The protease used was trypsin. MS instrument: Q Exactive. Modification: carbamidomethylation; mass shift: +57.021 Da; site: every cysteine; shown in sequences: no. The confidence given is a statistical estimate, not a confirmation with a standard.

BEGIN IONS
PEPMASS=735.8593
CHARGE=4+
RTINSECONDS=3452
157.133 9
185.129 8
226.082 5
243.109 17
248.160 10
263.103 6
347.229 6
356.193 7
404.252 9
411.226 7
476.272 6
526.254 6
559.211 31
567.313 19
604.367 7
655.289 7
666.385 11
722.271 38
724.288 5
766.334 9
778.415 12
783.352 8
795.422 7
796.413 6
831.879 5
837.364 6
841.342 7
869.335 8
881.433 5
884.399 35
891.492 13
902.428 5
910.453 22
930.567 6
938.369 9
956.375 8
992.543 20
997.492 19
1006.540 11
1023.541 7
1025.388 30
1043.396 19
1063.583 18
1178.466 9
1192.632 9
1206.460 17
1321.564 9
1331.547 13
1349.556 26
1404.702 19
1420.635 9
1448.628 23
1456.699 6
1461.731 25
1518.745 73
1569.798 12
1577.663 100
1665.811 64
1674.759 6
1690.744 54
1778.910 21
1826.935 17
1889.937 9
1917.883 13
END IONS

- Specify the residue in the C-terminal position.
  Lysine (K).

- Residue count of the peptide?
  A total of 25 residues.

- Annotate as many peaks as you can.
  y2 at 248.160, y3 at 347.229, y4 at 404.252, y5 at 567.313, y6 at 666.385, y7 at 795.422, y8 at 910.453, y9 at 1023.541, b6 at 837.364, b11 at 1349.556, b12 at 1448.628, b13 at 1577.663, b14 at 1690.744, b15²⁺ at 902.428, b16 at 1917.883, b11-H2O at 1331.547, a11 at 1321.564, a12 at 1420.635

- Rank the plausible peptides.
  MREEYQSNSSHVELINLDEVYGVTK
Confidence in the match: 99%
Probable second peptide in the scan: RGDDDYFSSYLTQEDYTK (3+, m/z 734.99): y3 at 411.226, y4 at 526.254, b5 at 559.211, b6 at 722.271, y6 at 783.352, y7 at 884.399, b8 at 956.375